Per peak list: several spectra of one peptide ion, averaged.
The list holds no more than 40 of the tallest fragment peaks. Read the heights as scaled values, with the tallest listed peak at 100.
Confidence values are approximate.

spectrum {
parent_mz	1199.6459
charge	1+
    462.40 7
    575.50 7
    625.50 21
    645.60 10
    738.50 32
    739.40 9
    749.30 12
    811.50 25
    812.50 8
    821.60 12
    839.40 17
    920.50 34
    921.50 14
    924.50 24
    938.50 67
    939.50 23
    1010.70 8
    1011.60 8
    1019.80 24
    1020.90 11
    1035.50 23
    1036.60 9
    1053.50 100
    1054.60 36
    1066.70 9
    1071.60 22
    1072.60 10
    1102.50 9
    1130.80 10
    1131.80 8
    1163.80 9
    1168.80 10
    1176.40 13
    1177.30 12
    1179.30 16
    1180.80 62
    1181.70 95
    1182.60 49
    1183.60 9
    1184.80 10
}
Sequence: FKLWYTVDK, 99%
Mods: none | Cleavages seen: 6 of 8 | Protein: NADH-cytochrome b5 reductase 3 (Cyb5r3, P20070) | Taxon: Rattus norvegicus
Peak identities:
462.40	y4+
625.50	y5+
924.50	y7+
738.50	b5+
839.40	b6+
938.50	b7+
1053.50	b8+
821.60	b6-H2O+
920.50	b7-H2O+
1035.50	b8-H2O+
811.50	y6+ or a6+
1181.70	precursor-H2O+
739.40	b5+ 13C
921.50	b7-H2O+ 13C
939.50	b7+ 13C
1036.60	b8-H2O+ 13C
1054.60	b8+ 13C

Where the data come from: Taxonomy: Rattus norvegicus. Acquired with CID fragmentation. Expect fragment mass errors of up to 0.5 m/z.